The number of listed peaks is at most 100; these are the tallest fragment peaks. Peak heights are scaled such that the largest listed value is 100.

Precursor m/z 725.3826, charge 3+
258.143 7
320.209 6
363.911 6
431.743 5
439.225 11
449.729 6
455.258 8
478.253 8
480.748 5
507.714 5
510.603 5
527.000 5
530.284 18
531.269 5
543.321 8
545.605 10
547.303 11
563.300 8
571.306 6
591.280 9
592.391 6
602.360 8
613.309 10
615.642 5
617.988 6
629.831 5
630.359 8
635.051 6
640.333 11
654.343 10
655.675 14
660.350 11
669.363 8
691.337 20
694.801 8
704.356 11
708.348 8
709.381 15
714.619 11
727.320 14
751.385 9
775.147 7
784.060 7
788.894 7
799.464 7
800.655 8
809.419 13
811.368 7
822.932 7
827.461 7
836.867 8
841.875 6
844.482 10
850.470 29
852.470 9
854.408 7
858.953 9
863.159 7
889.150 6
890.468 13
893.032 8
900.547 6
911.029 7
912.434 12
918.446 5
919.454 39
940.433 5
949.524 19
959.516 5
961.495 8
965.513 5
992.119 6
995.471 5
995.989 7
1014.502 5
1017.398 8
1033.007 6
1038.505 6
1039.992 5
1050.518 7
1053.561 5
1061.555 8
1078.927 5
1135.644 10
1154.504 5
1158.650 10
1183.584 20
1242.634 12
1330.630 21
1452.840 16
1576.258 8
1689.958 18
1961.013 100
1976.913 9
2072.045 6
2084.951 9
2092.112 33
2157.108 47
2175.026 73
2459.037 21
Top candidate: QIKPYTLM[+15.9949]SM[+15.9949]VANLLYEK, strong
Modifications: oxidation on M8 and oxidation on M10; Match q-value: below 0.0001; Taxon: Homo sapiens; Residues whose order the peaks leave open: Q1-P4, T6-L7, S9-M10, A12-L15, Y16-E17
Peak identities: 439.225 y(3) | 850.470 y(7) | 949.524 y(8) | 1183.584 y(10) | 1330.630 y(11) | 854.408 y(14)++ | 630.359 b(5) | 844.482 b(7) | 613.309 b(10)++ | 1014.502 b(17)++ | 258.143 y(2)-H2O | 827.461 b(7)-NH3 | 531.269 b(9)-NH3++ | 602.360 a(5)

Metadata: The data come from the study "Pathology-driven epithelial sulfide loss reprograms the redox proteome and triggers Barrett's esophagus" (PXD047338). Sampled organism(s): Homo sapiens. Sample details: material: esophageal biopsy. Cleaved with trypsin. MS used: timsTOF Pro 2.